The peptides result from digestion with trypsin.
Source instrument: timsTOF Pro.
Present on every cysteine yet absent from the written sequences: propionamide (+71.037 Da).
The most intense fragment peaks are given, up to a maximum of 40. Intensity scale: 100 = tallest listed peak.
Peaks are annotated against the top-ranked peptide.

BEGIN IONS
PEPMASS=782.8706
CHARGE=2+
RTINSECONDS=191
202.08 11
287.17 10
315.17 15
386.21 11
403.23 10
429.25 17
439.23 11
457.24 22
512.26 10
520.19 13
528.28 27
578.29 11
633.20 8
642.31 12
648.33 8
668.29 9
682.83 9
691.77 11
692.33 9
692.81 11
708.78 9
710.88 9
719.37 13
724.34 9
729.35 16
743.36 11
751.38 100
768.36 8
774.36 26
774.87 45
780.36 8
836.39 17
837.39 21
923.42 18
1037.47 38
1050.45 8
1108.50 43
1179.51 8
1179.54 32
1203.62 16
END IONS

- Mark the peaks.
  * 578.29 = y6
* 692.33 = y7 +N
* 836.39 = y9 +GS
* 923.42 = y10 +S
* 1037.47 = y11 +N
* 1108.50 = y12 +A
* 1179.54 = y13 +A
* 202.08 = b2 +SN
* 315.17 = b3 +I
* 386.21 = b4 +A
* 457.24 = b5 +A
* 528.28 = b6 +A
* 642.31 = b7 +N
* 729.35 = b8 +S
* 439.23 = b5-H2O
* 768.36 = b9-H2O
* 287.17 = a3
* 429.25 = a5
* 774.36 = precursor-NH3++
* 774.87 = precursor-NH3++ isotope

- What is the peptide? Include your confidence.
  1. SNIAAANSGSNSSGATR - 99%

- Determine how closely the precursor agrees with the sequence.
  Computed m/z 782.8691, giving +1.9 ppm error.